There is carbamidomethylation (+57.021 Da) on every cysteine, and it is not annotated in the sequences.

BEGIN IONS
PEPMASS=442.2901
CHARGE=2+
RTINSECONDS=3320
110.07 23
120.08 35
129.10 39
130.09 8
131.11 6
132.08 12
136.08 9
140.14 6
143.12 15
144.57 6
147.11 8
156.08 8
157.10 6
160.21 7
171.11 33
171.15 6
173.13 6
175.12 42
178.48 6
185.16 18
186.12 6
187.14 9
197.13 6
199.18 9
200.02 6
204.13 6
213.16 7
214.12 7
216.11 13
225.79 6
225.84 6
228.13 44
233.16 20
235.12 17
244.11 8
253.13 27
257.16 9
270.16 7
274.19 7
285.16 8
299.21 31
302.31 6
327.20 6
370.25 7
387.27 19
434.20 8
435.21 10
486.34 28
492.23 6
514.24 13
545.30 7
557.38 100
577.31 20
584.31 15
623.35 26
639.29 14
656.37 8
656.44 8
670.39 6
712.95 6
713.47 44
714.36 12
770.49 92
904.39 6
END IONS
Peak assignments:
- 175.12: y1 +R
- 274.19: y2 +V
- 387.27: y3 +I
- 486.34: y4 +V
- 557.38: y5 +A
- 656.44: y6 +V
- 713.47: y7 +G
- 770.49: y8 +G
- 171.11: b2 +LG
- 228.13: b3 +G
- 327.20: b4 +V
- 257.16: y2-17
- 370.25: y3-17
- 143.12: a2
- 299.21: a4
- 129.10: internal GV-28
- 157.10: internal GV
- 185.16: internal VI-28
- 213.16: internal VI
- 214.12: internal GGV
- 285.16: internal GGVA
Call: LGGVAVIVR [almost certain, 99%]
Elemental formula: C40H74N12O10
Error: +0.6 ppm
Matched intensity: 56%
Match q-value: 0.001
Order not shown by the fragments: none

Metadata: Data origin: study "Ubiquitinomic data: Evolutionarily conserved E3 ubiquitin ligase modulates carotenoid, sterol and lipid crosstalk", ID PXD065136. The specimen is from Phaffia rhodozyma. Recorded for this sample: strain: CBS 6938; genotype: wild type; material: cells; time: 12 h culture; extract: K-ε-GG ubiquitin remnant peptide enrichment. Cleavage enzyme: trypsin. Instrument used: Q Exactive HF-X. Fragmentation used: HCD.